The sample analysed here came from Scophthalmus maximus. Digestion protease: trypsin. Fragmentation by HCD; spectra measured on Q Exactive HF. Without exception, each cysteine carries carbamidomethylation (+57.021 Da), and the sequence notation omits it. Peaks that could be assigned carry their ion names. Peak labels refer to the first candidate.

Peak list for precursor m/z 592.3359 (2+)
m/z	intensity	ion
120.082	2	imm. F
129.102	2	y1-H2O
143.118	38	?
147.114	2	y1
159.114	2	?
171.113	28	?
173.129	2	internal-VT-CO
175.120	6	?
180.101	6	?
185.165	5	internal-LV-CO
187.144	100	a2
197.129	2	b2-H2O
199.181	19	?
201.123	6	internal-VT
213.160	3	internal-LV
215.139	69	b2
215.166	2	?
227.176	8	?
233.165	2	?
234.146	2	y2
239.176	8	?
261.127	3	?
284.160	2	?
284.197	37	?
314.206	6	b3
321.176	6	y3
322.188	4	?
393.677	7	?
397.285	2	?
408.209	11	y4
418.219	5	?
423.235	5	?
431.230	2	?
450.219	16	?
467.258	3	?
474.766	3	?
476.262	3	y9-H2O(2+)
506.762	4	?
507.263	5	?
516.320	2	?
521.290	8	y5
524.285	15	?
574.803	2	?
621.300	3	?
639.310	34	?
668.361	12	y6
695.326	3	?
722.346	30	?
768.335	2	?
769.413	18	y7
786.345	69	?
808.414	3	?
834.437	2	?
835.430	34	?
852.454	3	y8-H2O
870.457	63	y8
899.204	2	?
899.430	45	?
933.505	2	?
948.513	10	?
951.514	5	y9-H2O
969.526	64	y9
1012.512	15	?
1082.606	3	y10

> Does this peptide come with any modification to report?
Modifications to report: none.

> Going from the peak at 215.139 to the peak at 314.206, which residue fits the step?
The peaks are 99.067 apart, matching valine (V) with residue mass 99.068.

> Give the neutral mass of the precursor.
That works out to 1182.657 Da: (m/z − 1.00728) × 2.

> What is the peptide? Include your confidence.
TLVTTFLSSSK (90%)
Another precursor seems to contribute: GLLLM[+15.9949]DTTFR (2+), giving b2 171.113, y1 175.120, b3 284.197, y2 322.188, y3 423.235, y4 524.285, y5 639.310, y6 786.345, y7 899.430, y8 1012.512